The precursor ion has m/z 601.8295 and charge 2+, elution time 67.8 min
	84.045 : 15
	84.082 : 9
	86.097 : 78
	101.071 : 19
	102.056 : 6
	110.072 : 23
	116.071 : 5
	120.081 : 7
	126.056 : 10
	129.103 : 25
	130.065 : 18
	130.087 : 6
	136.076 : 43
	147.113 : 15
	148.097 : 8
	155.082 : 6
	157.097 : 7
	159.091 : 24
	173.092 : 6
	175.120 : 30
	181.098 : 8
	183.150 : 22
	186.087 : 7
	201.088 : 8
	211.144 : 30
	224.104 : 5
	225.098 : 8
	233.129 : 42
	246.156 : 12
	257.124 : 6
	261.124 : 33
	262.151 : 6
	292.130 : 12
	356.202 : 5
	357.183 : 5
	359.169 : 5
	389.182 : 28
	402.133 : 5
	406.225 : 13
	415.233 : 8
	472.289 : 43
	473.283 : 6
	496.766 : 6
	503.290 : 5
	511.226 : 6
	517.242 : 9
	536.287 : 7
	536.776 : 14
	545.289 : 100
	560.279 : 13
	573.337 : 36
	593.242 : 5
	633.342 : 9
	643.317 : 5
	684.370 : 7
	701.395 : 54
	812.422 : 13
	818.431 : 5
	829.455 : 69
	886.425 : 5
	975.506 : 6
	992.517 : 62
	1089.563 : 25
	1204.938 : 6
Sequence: IPYQQTPLSR, probability 0.99
PTMs: none
Formula: C54H87N15O16
Theoretical neutral mass: 1201.6455 Da
Mass error: -0.9 ppm
Assignments: 84.05 Q-NH3 immonium, 86.10 L/I immonium, 101.07 Q immonium, 136.08 Y immonium, 175.12 y(1), 183.15 a(2), 211.14 b(2), 233.13 PY-CO internal, 257.12 QQ internal, 261.12 PY internal, 262.15 y(2), 292.13 YQ internal, 356.20 b(3)-H2O, 389.18 PYQ internal, 406.23 y(7)-H2O^2, 415.23 y(7)^2, 472.29 y(4), 496.77 y(8)^2, 517.24 PYQQ internal, 536.29 y(9)-H2O^2, 536.78 y(9)-NH3^2, 545.29 y(9)^2, 573.34 y(5), 684.37 y(6)-NH3, 701.40 y(6), 812.42 y(7)-NH3, 829.46 y(7), 992.52 y(8), 1089.56 y(9)

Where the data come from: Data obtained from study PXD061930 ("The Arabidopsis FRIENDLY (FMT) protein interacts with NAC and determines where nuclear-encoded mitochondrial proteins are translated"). The sample originates from Arabidopsis thaliana. The peptides come from proteins digested with trypsin. Instrument of acquisition: Q Exactive Plus.